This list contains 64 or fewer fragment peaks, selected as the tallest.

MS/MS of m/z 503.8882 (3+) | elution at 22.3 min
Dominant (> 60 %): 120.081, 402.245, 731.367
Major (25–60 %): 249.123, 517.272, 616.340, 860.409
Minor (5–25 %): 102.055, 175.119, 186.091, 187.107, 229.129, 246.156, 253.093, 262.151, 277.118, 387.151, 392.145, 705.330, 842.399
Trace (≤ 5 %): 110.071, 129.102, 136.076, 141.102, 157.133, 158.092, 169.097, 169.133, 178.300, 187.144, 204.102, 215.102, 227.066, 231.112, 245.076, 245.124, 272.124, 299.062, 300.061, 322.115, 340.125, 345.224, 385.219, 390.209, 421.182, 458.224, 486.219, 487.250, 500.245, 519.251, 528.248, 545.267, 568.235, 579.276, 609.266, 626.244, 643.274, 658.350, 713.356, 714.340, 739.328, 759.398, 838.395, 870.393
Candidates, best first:
- DHSVEEGLDYM[+15.9949]AK, fairly confident, 90%
PTMs: oxidation on M11
Calculated mass: 1508.6453 Da
Protein: Delta(3,5)-Delta(2,4)-dienoyl-CoA isomerase, mitochondrial (O3P69_019422, A0AAW0SZT9)
Residues: 273-285
Observed mass: 1508.643 Da
Stretches of unproven order: D1-H2, V4-E5, E6-L8, Y10-K13
Matched peaks: 102.055: E immonium, 110.071: H immonium, 129.102: y_1-H2O, 136.076: Y immonium, 253.093: b_2, 322.115: b_3-H2O, 340.125: b_3, 421.182: b_4-H2O, 528.248: y_4, 568.235: b_5, 579.276: y_5-CH4SO, 626.244: y_5-NH3, 643.274: y_5, 739.328: y_6-NH3

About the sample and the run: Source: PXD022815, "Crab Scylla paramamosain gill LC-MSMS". Sampled organism(s): Scylla paramamosain. Proteolysis: trypsin. Run on Orbitrap Fusion Lumos, fragmented with HCD.